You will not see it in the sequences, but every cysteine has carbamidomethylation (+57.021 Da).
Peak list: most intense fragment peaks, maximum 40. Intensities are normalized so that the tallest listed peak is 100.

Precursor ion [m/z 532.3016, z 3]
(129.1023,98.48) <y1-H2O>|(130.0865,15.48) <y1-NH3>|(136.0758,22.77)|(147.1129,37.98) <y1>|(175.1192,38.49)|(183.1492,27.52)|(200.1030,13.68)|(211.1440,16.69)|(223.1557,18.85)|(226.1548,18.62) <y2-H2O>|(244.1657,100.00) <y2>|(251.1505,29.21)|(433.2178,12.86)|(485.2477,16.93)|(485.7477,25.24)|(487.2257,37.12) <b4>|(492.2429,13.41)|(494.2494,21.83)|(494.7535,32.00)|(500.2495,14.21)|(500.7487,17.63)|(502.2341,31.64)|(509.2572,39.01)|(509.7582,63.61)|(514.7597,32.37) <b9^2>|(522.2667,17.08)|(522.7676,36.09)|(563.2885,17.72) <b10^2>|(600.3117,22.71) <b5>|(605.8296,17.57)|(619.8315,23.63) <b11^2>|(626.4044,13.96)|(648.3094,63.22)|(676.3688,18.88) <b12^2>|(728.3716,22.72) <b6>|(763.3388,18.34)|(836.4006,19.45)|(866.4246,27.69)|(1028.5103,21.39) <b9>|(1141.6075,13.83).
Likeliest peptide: SRQDIQGKDPIIPK
Reliability: secure, 99%
Modified residues: none; Molecular formula: C69H119N21O22; Monoisotopic mass: 1593.8839 Da; Precursor error: -0.6 ppm; Intensity explained: 41%; Organism: Dicentrarchus labrax; Precursor neutral mass: 1593.883 Da

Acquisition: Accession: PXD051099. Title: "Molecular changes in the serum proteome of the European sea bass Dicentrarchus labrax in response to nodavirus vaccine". Organism of origin: Dicentrarchus labrax. The sample: material: blood serum. Digest: trypsin. Instrument = Orbitrap Exploris 480.